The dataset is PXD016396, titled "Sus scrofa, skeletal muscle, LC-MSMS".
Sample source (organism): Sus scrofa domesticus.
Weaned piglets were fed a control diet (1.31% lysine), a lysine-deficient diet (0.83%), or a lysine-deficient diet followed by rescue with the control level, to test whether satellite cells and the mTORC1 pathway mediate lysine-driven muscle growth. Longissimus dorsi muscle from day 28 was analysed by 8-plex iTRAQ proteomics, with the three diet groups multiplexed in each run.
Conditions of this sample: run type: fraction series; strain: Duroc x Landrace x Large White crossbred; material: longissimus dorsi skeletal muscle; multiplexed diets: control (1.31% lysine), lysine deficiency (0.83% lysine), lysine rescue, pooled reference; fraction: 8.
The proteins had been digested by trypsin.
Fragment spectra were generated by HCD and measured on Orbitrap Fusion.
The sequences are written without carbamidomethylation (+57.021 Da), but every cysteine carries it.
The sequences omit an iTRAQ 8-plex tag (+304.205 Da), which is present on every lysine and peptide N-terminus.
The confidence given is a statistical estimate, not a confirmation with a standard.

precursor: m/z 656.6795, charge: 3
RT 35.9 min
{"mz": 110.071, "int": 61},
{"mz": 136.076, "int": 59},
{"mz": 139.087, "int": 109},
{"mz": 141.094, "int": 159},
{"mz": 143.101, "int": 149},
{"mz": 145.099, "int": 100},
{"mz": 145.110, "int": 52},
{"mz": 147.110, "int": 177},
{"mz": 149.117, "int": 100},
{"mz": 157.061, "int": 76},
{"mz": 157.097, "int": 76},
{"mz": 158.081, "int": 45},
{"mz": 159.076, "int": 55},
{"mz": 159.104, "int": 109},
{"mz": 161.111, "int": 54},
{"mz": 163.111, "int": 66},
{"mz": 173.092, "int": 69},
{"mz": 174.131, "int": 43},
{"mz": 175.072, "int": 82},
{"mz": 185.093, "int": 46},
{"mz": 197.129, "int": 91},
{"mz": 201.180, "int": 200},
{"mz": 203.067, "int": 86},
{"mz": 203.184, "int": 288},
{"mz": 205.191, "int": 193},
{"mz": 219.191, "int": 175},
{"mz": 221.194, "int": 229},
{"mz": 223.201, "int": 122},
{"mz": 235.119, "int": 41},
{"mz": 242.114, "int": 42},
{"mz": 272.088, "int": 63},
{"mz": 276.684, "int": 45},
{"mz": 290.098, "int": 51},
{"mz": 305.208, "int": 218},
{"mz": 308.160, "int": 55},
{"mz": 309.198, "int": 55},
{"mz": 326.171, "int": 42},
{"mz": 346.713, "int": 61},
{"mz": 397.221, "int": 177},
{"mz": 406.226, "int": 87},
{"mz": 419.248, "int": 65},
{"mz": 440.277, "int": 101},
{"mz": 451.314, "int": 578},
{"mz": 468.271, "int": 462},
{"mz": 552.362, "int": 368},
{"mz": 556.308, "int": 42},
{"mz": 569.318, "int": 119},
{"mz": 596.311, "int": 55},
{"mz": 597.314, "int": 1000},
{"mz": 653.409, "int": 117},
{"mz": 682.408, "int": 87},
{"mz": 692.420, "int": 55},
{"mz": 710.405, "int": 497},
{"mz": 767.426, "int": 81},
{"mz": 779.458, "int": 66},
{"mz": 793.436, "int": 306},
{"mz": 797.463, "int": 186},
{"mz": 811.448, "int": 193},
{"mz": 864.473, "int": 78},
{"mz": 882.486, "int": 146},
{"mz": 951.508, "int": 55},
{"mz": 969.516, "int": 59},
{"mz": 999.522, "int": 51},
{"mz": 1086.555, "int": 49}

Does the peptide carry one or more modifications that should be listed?
Yes, the peptide has deamidation on N7.

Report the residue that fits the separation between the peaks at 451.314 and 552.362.
The separation is 101.048, consistent with threonine (T) at residue mass 101.048.

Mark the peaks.
y1 +K (451.314), y2 +T (552.362), y2^2 (276.684), y3 +T (653.409), y5 +SG (797.463), y7 +N(+0.98)S (999.522), y8 +S (1086.555), b1 +Y (468.271), b2 +E (597.314), b3 +I (710.405), b4 +T (811.448), b5 +A (882.486), b6 +S (969.516), y4-18 (692.420), y4-18^2 (346.713), y5-18 (779.458), b4-18 (793.436), b5-18 (864.473), b6-18 (951.508), a1 (440.277), a2 (569.318), a3 (682.408), SS-18 internal (157.061), AS internal (159.076), TA internal (173.092), SS internal (175.072), SN(+0.98) internal (203.067), SN(+0.98)S-18 internal (272.088), SN(+0.98)S internal (290.098), imm(Y) (136.076)

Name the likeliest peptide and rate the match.
YEITASN(+0.98)SSGTTK
Chance of being right: 0.95